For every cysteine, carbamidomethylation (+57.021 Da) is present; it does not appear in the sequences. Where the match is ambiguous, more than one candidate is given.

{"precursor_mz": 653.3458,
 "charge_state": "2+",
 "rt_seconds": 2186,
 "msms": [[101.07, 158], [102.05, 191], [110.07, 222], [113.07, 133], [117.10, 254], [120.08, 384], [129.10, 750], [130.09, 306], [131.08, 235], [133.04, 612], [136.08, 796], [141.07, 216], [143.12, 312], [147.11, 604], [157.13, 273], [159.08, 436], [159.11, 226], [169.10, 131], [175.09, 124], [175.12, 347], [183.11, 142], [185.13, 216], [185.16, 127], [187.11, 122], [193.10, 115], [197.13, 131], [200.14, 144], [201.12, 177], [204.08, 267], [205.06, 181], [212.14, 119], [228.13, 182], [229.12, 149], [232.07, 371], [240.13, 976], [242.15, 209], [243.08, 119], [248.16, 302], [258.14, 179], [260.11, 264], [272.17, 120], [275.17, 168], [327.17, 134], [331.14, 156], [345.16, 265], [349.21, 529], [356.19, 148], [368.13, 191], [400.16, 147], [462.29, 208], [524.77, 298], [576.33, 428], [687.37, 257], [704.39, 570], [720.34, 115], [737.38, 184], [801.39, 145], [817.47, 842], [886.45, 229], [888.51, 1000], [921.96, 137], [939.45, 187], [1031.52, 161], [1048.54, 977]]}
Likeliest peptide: ASVCALQNLTTK
Reliability: high
Also possible: nothing close
PTMs: only the fixed ones; Formula: C54H96N16O19S; Precursor mass error: +0.9 ppm; Explained intensity: 70%; Bond coverage: 10 of 11; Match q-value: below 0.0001; From protein: Small ribosomal subunit protein uS5c (rps5, A0T0J5); Taxon: Phaeodactylum tricornutum; Residues the ladder does not order: A1-S2
Ion assignments:
888.51,y8
1048.54,y9
240.13,b3-18
817.47,y7
129.10,y1-18
133.04,imm. C(cam)
147.11,y1
704.39,y6
349.21,y3
159.08,b2
576.33,y5
232.07,internal-CA
130.09,y1-17
248.16,y2
524.77,y9(2+)
157.13,internal-AL-28
204.08,internal-CA-28
345.16,internal-CAL
260.11,internal-VC
687.37,y6-17
131.08,a2
159.11,internal-SV-28
141.07,b2-18
185.13,internal-AL
242.15,internal-LQ
462.29,y4
228.13,internal-NL
258.14,b3
1031.52,y9-17
101.07,imm. Q
331.14,internal-VCA
356.19,internal-LQN
400.16,b4-18
200.14,internal-NL-28
169.10,internal-SV-18
187.11,internal-SV

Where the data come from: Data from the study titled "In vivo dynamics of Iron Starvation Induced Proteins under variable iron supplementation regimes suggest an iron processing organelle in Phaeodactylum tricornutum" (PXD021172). The sample derives from Phaeodactylum tricornutum. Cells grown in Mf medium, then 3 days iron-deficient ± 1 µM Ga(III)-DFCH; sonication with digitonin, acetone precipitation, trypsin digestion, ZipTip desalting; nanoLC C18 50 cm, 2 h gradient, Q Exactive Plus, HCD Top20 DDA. The sample: material: cells. Cleavage enzyme: trypsin. Instrument: Q Exactive Plus.